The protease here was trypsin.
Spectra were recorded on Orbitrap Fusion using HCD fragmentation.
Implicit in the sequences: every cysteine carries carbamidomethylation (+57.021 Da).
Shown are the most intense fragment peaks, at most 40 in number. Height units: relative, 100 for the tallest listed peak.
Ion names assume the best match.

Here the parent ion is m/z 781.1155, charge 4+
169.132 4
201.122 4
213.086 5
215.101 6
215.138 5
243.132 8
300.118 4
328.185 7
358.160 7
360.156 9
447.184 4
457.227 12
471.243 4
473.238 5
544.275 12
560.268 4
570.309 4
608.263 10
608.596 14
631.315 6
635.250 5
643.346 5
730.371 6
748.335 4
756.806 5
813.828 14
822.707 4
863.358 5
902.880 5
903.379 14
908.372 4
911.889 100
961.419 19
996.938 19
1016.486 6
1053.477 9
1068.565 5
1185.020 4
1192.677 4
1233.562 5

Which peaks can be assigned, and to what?
m/z 201.122: internal-IS
m/z 213.086: internal-PD
m/z 215.101: b2+
m/z 215.138: internal-LE-CO
m/z 243.132: internal-LE
m/z 300.118: internal-SPD
m/z 328.185: b3+
m/z 358.160: internal-DLE
m/z 360.156: internal-PDF
m/z 447.184: internal-SPDF
m/z 457.227: b4+
m/z 471.243: internal-DLEI
m/z 473.238: internal-PDFL
m/z 544.275: internal-PDFLA
m/z 570.309: b5+
m/z 608.263: y16+++
m/z 608.596: y16+++ isotope
m/z 635.250: y5+
m/z 643.346: internal-PDFLAV
m/z 748.335: y6+
m/z 756.806: y12++
m/z 813.828: y14++
m/z 863.358: y15++
m/z 902.880: y16-H2O++
m/z 903.379: y16-NH3++
m/z 908.372: y7+
m/z 911.889: y16++
m/z 961.419: y17++
m/z 996.938: y18++
m/z 1016.486: b9+
m/z 1053.477: y19++

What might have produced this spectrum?
VDLEISPDFLAVPVGGHENSHCICGNER
Confidence: high

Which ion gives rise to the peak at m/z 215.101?
The peak at m/z 215.101 is the ion b2+, which here means the first 2 residues (VD), charge 1+.